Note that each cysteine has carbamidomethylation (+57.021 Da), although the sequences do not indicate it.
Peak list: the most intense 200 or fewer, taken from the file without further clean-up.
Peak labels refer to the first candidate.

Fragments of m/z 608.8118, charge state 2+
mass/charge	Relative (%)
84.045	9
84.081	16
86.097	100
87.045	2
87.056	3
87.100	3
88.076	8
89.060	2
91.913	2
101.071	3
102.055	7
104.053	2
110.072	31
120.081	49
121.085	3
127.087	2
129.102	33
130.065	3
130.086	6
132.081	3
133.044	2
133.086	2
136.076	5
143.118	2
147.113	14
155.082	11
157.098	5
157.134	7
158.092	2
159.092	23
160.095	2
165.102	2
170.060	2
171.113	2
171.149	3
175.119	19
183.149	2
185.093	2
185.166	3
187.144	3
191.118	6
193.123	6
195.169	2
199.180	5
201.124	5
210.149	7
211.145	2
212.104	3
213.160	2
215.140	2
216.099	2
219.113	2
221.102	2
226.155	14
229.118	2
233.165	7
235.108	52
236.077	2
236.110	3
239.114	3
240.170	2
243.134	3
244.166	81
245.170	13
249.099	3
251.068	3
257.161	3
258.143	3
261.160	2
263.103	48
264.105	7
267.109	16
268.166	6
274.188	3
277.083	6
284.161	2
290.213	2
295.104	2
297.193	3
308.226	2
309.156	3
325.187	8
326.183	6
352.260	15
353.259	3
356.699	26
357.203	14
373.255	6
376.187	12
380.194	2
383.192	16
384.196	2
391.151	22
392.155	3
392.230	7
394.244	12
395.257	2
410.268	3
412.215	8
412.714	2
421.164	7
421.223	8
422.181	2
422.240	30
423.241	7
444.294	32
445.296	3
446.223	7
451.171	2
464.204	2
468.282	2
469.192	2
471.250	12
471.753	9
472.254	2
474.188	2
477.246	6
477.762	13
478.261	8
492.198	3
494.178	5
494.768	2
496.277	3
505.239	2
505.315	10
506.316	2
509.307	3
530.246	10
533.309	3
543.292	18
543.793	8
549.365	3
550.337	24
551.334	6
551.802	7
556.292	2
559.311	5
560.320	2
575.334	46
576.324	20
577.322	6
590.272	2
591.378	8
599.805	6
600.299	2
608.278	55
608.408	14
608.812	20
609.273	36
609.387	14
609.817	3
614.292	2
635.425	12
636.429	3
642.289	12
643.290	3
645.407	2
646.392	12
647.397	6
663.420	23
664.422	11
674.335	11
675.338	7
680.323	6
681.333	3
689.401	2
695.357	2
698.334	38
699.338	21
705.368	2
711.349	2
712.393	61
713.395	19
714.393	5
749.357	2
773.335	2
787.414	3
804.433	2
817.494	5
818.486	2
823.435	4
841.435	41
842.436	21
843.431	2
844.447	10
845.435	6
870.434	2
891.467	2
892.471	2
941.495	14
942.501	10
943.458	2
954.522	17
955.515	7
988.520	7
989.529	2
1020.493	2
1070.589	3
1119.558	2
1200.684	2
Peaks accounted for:
- y1 +R, 175.12
- y2 +V, 274.19
- y3 +V, 373.26
- y4 +A, 444.29
- y5 +M, 575.33
- y6 +H, 712.39
- y6^2, 356.70
- y7 +E, 841.44
- y7^2, 421.22
- y8 +L, 954.52
- y8^2, 477.76
- b2 +DF, 263.10
- b3 +L, 376.19
- b5 +EH, 642.29
- b6 +M, 773.34
- y1-17, 158.09
- y2-17, 257.16
- y7-18^2, 412.22
- a2, 235.11
- a5, 614.29
- precursor-18^2, 599.81
- precursor-17^2, 600.30
- precursor^2, 608.81
- internal AV-28, 143.12
- internal AV, 171.11
- internal LE-28, 215.14
- internal FL-28, 233.17
- internal EH-28, 239.11
- internal LE, 243.13
- internal EH-18, 249.10
- internal FL, 261.16
- internal EH, 267.11
- internal LEH, 380.19
- imm. E-18, 84.05
- imm. L/I, 86.10
- imm. E, 102.06
- imm. M, 104.05
- imm. H, 110.07
- imm. F, 120.08
- imm. L/I isotope, 87.10
- imm. F isotope, 121.09
- a2 isotope, 236.11
- b2 isotope, 264.11
- y6^2 isotope, 357.20
- y7-18^2 isotope, 412.71
- y4 isotope, 445.30
- y8^2 isotope, 478.26
- b5 isotope, 643.29
- y6 isotope, 713.40
- y6 2nd isotope, 714.39
- y7 isotope, 842.44
Best candidate: DFLEHMAVVR
Certainty: 99%
Mods: none; Share of listed intensity explained: 42%; Cleavages seen: 8 of 9; Taxon: Homo sapiens; Order not shown by the fragments: D1-F2

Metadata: Material from Homo sapiens was analysed. Sample details: strain: U2OS; treatment: hydroxyurea; time: 24 h; extract: His10-SUMO-2 conjugate purification (denaturing). Digestion was done with trypsin. Precursors were fragmented using HCD.